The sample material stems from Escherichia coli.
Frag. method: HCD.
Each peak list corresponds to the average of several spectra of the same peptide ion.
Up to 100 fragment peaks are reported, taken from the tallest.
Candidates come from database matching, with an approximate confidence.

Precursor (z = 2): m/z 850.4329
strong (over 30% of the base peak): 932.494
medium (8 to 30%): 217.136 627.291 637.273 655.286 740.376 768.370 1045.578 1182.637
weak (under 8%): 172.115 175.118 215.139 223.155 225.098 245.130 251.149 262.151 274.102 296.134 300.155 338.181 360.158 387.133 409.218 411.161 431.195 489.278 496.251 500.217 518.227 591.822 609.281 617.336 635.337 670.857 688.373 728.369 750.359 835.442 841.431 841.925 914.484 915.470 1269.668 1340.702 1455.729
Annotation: 175.12 is y1; 262.15 is y2; 489.28 is y4; 617.34 is y5; 688.37 is y6; 835.44 is y7; 932.49 is y8; 1045.58 is y9; 1182.64 is y10; 591.82 is y10²⁺; 1269.67 is y11; 635.34 is y11²⁺; 1340.70 is y12; 670.86 is y12²⁺; 1455.73 is y13; 728.37 is y13²⁺; 245.13 is b2; 360.16 is b3; 431.20 is b4; 518.23 is b5; 655.29 is b6; 768.37 is b7; 409.22 is y7-H2O²⁺; 914.48 is y8-H2O; 915.47 is y8-NH3; 500.22 is b5-H2O; 637.27 is b6-H2O; 750.36 is b7-H2O; 217.14 is a2; 627.29 is a6; 740.38 is a7; 841.43 is parent-H2O²⁺; 841.93 is parent-NH3²⁺; 223.16 is internal-HL-CO; 225.10 is internal-SH; 251.15 is internal-HL; 274.10 is internal-DAS; 296.13 is internal-ASH; 300.16 is internal-IDA; 338.18 is internal-SHL; 411.16 is internal-DASH
Possible peptides:
1) MIDASHLPFAQNISR (99%)
Modified residues: none
Molecular formula: C74H118N22O22S
Theoretical neutral mass: 1698.8512 Da
Matched intensity: 97%